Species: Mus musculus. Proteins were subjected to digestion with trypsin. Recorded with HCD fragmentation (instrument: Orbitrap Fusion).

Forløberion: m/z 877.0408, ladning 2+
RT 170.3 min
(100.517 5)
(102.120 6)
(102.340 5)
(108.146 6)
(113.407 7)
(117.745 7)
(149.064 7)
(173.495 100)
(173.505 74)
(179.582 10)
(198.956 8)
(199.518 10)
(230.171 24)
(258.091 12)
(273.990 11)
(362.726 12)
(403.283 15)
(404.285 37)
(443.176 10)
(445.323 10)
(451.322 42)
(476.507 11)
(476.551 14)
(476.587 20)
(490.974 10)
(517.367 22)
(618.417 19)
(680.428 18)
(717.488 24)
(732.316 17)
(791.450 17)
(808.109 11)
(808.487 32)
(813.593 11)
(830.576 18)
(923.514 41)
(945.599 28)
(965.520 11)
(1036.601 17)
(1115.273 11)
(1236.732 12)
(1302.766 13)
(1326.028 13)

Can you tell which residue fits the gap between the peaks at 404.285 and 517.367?
Taking the difference yields 113.082, in agreement with leucine or isoleucine (L/I), residue mass 113.084.

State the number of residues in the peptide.
10 residues in total.

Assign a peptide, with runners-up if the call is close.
{"(tmtpro)-VLTVIN(deam)QTQK(tmtpro)": "99%"}

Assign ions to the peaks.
{"451.322": "y1", "680.428": "y3", "808.487": "y4", "923.514": "y5", "1036.601": "y6", "404.285": "b1", "517.367": "b2", "618.417": "b3", "717.488": "b4", "830.576": "b5", "945.599": "b6", "1302.766": "b9"}

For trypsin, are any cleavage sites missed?
No.

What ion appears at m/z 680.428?
The m/z 680.428 peak is y3, meaning the last 3 residues (TQK), charge 1+.